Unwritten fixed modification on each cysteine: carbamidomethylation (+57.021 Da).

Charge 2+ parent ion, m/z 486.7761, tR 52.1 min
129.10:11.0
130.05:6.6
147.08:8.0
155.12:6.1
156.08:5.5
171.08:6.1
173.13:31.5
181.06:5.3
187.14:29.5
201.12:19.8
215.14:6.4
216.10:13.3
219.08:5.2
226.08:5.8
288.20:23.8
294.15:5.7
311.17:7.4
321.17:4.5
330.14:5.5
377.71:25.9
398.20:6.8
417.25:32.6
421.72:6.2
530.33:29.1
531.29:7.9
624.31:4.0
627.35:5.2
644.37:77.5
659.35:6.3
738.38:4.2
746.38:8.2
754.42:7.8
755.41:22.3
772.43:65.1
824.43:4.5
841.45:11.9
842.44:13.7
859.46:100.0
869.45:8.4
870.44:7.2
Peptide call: LSQNLERL (confidence 99%)
Theoretical neutral mass: 971.5400 Da; Cleavages seen: 7 of 7; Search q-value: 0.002; From protein: MAPK regulated corepressor interacting protein 2 (LOC113501173, A0A7E5WBK0)
Marked peaks: y2 288.20 | y3 417.25 | y4 530.33 | y5 644.37 | y6 772.43 | y7 859.46 | b2 201.12 | b7 841.45 | y5-NH3 627.35 | y6-H2O 754.42 | y6-NH3 755.41 | y6-H2O^2+ 377.71 | y7-NH3 842.44 | y7-NH3^2+ 421.72 | b3-H2O 311.17 | b7-NH3 824.43 | a2 173.13 | int. SQ 216.10 | int. SQN 330.14

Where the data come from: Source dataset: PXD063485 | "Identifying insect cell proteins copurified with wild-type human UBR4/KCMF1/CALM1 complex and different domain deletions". Species of origin: Trichoplusia ni. Recorded for this sample: strain: High Five cells; material: purified recombinant human UBR4/KCMF1/CALM1 complex with copurified insect proteins; extract: HisTrap affinity and size-exclusion purification. The peptides result from digestion with Asp-N. Instrument: Orbitrap Exploris 480, HCD.